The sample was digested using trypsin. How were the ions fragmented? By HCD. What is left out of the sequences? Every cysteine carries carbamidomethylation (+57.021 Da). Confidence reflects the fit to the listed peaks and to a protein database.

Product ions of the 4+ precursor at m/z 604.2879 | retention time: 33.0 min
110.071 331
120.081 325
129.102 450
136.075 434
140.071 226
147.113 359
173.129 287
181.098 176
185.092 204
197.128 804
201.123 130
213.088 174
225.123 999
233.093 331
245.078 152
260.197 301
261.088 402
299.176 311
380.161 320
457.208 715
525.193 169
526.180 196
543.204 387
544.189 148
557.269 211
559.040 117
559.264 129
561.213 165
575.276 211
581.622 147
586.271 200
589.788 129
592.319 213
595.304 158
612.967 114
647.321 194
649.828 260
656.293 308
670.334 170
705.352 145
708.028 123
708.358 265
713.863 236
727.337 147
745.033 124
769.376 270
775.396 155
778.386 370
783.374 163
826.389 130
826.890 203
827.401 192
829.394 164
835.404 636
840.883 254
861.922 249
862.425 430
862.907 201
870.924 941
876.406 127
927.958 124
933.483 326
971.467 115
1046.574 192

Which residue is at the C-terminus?
K, that is, lysine.

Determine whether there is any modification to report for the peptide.
None.

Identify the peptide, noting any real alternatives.
1. QTEDSLANEQDHLASKEEELK (0.99)

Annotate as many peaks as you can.
* 110.071 = immonium H
* 129.102 = y1-H2O
* 147.113 = y1
* 173.129 = int SL-CO
* 201.123 = int SL
* 213.088 = b2-NH3
* 245.078 = int ED
* 260.197 = y2
* 543.204 = b5-H2O
* 544.189 = b5-NH3
* 557.269 = y14+++
* 561.213 = b5
* 592.319 = y10++
* 647.321 = y5
* 649.828 = y11++
* 656.293 = b6-H2O
* 705.352 = y12-NH3++
* 713.863 = y12++
* 727.337 = b7-H2O
* 769.376 = y13-H2O++
* 778.386 = y13++
* 826.389 = y14-H2O++
* 826.890 = y14-NH3++
* 835.404 = y14++
* 861.922 = y15-H2O++
* 862.425 = y15-H2O++ isotope
* 870.924 = y15++
* 933.483 = y8
* 1046.574 = y9

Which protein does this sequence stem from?
Kinectin (Ktn1, Q61595, Mus musculus), residues 621 to 641.

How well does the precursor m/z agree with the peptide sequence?
Taking 604.2884 as the calculated m/z, the error equals -0.8 ppm.

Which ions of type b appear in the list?
b5.

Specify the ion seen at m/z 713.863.
Assignment for m/z 713.863: y12++, i.e. the last 12 residues (QDHLASKEEELK), charge 2+.